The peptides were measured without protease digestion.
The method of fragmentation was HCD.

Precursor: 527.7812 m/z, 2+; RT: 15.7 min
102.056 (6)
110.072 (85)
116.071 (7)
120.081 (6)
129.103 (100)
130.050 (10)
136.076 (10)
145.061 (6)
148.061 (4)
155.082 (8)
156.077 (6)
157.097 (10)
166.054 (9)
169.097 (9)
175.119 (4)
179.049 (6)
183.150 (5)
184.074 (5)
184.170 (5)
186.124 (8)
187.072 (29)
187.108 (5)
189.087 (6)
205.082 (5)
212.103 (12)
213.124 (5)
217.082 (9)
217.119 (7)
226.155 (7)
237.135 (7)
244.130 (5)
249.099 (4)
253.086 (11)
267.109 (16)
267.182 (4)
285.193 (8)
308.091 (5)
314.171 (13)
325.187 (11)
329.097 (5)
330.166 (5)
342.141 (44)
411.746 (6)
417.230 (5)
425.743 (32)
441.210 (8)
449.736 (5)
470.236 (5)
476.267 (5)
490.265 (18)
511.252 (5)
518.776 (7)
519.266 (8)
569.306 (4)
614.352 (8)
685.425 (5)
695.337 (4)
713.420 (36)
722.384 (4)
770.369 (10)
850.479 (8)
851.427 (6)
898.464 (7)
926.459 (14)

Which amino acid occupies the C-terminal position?
Glycine (G).

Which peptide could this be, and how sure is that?
KGVSEIVHEG
Confidence in the match: confident

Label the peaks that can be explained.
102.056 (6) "immonium E"
110.072 (85) "immonium H"
116.071 (7) "unassigned"
120.081 (6) "unassigned"
129.103 (100) "internal GV-28"
130.050 (10) "unassigned"
136.076 (10) "unassigned"
145.061 (6) "unassigned"
148.061 (4) "unassigned"
155.082 (8) "unassigned"
156.077 (6) "unassigned"
157.097 (10) "internal GV"
166.054 (9) "unassigned"
169.097 (9) "b2-17"
175.119 (4) "unassigned"
179.049 (6) "unassigned"
183.150 (5) "unassigned"
184.074 (5) "unassigned"
184.170 (5) "unassigned"
186.124 (8) "b2"
187.072 (29) "y2-18"
187.108 (5) "internal VS"
189.087 (6) "internal SE-28"
205.082 (5) "y2"
212.103 (12) "unassigned"
213.124 (5) "unassigned"
217.082 (9) "internal SE"
217.119 (7) "unassigned"
226.155 (7) "unassigned"
237.135 (7) "internal VH"
244.130 (5) "internal GVS"
249.099 (4) "internal HE-18"
253.086 (11) "unassigned"
267.109 (16) "internal HE"
267.182 (4) "b3-18"
285.193 (8) "b3"
308.091 (5) "unassigned"
314.171 (13) "unassigned"
325.187 (11) "unassigned"
329.097 (5) "unassigned"
330.166 (5) "internal SEI"
342.141 (44) "y3"
411.746 (6) "unassigned"
417.230 (5) "b8-17^2"
425.743 (32) "b8^2"
441.210 (8) "y4"
449.736 (5) "unassigned"
470.236 (5) "unassigned"
476.267 (5) "unassigned"
490.265 (18) "b9^2"
511.252 (5) "unassigned"
518.776 (7) "precursor-18^2"
519.266 (8) "precursor-17^2"
569.306 (4) "unassigned"
614.352 (8) "b6"
685.425 (5) "a7"
695.337 (4) "unassigned"
713.420 (36) "b7"
722.384 (4) "unassigned"
770.369 (10) "y7"
850.479 (8) "b8"
851.427 (6) "y8-18"
898.464 (7) "unassigned"
926.459 (14) "y9"

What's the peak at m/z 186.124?
m/z 186.124 is labelled b2, which refers to the first 2 residues (KG), charge 1+.

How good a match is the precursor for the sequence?
+2.2 ppm, based on a calculated m/z of 527.7800.

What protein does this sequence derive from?
Fatty acid-binding protein, liver (Fabp1, P12710), residues 36 to 45.